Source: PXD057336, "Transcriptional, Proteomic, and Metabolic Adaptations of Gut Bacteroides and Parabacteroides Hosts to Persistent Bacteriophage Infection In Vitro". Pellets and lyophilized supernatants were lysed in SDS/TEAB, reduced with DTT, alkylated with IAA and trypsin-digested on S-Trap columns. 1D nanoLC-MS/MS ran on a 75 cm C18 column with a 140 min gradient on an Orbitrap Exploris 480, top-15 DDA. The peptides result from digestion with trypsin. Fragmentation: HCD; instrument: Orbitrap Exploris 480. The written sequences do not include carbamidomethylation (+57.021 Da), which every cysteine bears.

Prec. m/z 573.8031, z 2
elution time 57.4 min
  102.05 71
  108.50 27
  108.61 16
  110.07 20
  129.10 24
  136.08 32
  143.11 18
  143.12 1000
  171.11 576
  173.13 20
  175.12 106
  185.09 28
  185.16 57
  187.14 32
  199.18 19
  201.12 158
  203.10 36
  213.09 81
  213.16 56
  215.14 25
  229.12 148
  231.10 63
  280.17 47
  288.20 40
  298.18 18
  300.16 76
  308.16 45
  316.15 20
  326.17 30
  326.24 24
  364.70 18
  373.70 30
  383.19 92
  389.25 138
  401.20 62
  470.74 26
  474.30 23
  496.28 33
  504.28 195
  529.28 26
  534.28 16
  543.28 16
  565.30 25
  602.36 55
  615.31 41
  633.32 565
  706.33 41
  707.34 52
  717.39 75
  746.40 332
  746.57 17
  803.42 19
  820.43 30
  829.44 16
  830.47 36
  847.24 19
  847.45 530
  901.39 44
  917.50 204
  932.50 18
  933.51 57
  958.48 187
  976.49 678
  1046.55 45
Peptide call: AVETIEDTLR
Confidence: moderate, 75%
Next best: AVETLEDTLR [very weak, 20%]
The sequence fits with Ile and with Leu.
Measured neutral mass: 1145.592 Da
Ions assigned (top candidate):
- 102.05: imm(E)
- 143.12: a2
- 171.11: b2
- 175.12: y1
- 187.14: int TI-CO
- 201.12: int VE-CO
- 203.10: int ET-CO
- 213.09: int ET-H2O
- 215.14: int TI
- 229.12: int VE
- 231.10: int ET
- 288.20: y2
- 300.16: b3
- 308.16: y5-H2O++
- 364.70: y6-H2O++
- 373.70: y6++
- 383.19: b4-H2O
- 389.25: y3
- 401.20: b4
- 496.28: b5-H2O
- 504.28: y4
- 529.28: y9-H2O++
- 615.31: y5-H2O
- 633.32: y5
- 746.40: y6
- 829.44: y7-H2O
- 847.45: y7
- 958.48: y8-H2O
- 976.49: y8